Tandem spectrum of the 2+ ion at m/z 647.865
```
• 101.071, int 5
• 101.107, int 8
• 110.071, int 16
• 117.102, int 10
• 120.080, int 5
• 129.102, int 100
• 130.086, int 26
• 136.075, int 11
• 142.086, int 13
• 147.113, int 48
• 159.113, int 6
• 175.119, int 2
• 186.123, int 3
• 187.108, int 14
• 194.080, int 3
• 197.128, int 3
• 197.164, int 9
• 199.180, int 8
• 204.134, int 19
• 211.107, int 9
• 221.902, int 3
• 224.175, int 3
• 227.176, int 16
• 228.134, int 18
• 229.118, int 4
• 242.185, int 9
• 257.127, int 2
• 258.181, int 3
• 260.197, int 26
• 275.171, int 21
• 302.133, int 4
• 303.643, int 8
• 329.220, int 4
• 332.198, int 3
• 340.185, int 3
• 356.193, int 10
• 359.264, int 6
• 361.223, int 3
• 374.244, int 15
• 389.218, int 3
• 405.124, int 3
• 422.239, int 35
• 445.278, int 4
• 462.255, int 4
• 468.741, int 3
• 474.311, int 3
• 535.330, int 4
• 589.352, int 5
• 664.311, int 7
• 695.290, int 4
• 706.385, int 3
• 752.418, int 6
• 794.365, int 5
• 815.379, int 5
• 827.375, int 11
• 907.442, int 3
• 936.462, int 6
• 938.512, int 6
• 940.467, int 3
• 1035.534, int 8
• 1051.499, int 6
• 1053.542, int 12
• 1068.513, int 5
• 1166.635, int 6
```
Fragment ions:
a1+ 101.107
y1-H2O+ 129.102
y1-NH3+ 130.086
immonium Y 136.075
y1+ 147.113
b2-H2O+ 224.175
b2+ 242.185
y2+ 260.197
a3+ 329.220
b3-NH3+ 340.185
y3+ 359.264
b7++ 468.741
y5+ 589.352
b5+ 706.385
y6+ 752.418
b7+ 936.462
y7+ 938.512
b8+ 1035.534
y8+ 1053.542
y9+ 1166.635
Call: KIDK(+58.01)YTEVLK
P(correct): 75%
Other possibilities: none found
Measured neutral mass: 1293.715 Da

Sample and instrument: Species in the dataset: Caenorhabditis elegans and Homo sapiens. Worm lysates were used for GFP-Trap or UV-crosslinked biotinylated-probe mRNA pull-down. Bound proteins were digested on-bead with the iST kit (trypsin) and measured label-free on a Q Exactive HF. The enzyme used for digestion was trypsin. Acquisition details: instrument Q Exactive HF, fragmentation HCD.